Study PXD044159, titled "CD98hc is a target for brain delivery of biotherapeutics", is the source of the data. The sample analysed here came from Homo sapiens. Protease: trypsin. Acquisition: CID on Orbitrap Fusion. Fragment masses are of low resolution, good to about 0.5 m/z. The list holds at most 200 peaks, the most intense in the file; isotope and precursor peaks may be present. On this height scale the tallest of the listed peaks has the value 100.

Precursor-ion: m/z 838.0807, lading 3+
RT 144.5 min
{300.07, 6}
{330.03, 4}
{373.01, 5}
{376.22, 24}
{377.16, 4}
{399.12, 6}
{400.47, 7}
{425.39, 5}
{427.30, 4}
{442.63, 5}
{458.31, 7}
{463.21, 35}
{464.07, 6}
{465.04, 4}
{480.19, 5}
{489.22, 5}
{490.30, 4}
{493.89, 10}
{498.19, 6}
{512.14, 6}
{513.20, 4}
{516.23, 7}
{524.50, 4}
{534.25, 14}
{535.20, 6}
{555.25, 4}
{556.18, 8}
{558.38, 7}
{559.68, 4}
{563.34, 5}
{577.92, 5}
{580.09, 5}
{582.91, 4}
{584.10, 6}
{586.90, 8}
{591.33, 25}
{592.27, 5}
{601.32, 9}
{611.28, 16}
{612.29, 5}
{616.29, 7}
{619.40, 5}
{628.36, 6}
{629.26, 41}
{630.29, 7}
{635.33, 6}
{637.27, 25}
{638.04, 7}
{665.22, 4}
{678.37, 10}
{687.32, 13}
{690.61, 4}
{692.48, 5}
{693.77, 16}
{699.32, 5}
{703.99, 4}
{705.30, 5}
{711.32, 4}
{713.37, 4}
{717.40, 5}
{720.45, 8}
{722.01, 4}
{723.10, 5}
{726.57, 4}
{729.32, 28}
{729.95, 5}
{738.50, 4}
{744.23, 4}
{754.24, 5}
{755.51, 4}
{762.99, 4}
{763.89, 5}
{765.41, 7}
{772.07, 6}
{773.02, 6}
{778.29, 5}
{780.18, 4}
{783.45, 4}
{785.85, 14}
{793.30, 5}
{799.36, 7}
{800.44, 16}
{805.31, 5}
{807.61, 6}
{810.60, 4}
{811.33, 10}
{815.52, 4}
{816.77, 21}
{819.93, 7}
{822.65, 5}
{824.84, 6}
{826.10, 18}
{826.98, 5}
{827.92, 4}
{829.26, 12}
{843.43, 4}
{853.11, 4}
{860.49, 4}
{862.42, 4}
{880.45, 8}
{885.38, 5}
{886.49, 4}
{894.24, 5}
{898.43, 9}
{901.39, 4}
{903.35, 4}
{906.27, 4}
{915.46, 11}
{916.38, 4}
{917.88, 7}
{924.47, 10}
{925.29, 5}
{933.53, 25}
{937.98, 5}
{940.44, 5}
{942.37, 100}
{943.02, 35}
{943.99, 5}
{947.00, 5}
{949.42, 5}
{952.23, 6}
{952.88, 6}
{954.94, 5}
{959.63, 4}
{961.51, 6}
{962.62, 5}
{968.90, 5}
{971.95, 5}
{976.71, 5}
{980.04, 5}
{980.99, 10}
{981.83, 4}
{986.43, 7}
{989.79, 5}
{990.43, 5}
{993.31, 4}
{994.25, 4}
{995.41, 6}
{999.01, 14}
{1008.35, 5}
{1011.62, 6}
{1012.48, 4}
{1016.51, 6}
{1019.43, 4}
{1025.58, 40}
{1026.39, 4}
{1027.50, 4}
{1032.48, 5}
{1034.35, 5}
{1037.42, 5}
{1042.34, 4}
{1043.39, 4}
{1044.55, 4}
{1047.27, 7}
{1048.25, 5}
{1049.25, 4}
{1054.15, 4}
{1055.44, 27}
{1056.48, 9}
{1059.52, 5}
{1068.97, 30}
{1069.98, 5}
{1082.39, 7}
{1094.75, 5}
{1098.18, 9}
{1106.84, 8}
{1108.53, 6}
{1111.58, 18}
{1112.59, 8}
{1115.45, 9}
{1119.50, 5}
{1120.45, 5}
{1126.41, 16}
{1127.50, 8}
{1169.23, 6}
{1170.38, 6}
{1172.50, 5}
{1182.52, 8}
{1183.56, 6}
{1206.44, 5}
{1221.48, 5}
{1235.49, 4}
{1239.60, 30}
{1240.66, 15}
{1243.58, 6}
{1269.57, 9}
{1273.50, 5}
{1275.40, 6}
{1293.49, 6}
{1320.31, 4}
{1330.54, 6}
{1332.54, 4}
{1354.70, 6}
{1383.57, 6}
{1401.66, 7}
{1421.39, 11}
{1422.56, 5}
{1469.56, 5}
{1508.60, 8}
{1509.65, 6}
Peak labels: 376.22 (y1+); 463.21 (y2+); 534.25 (y3+); 591.33 (y4+); 678.37 (y5+); 765.41 (y6+); 880.45 (y7+); 1273.50 (y10+); 637.27 (y10++); 693.77 (y11++); 729.32 (y12++); 785.85 (y13++); 999.01 (y17++); 1106.84 (y19++); 300.07 (b2+); 629.26 (b5+); 1055.44 (b9+); 1126.41 (b10+); 1239.60 (b11+); 1354.70 (b12+); 1469.56 (b13+); 816.77 (b14++); 1025.58 (b19++); 1068.97 (b20++); 720.45 (y12-H2O++); 933.53 (y16-H2O++); 1098.18 (y19-H2O++); 924.47 (b8-H2O+); 980.99 (b18-H2O++); 611.28 (b5-H2O+ or b11-H2O++); 942.37 (b8+ or y16++); 377.16 (y1+ iso1); 464.07 (y2+ iso1); 535.20 (y3+ iso1); 592.27 (y4+ iso1); 630.29 (b5+ iso1); 925.29 (b8-H2O+ iso1); 1056.48 (b9+ iso1); 1127.50 (b10+ iso1); 1240.66 (b11+ iso1)
Leading candidate: LWSEIPSEIAIDDYDSSGASK[+229.1629]
Probability: 0.99
Alternatives: -
Modified residues: a TMT 6/10/11-plex tag on K21; Chemical formula: C108[13C]4H171N24[15N]O40; Error: -0.7 ppm; Bond coverage: 16 of 20; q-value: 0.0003; Protein: Inositol 1,4,5-trisphosphate-gated calcium channel ITPR1 (ITPR1, Q14643); Position in protein: 807-827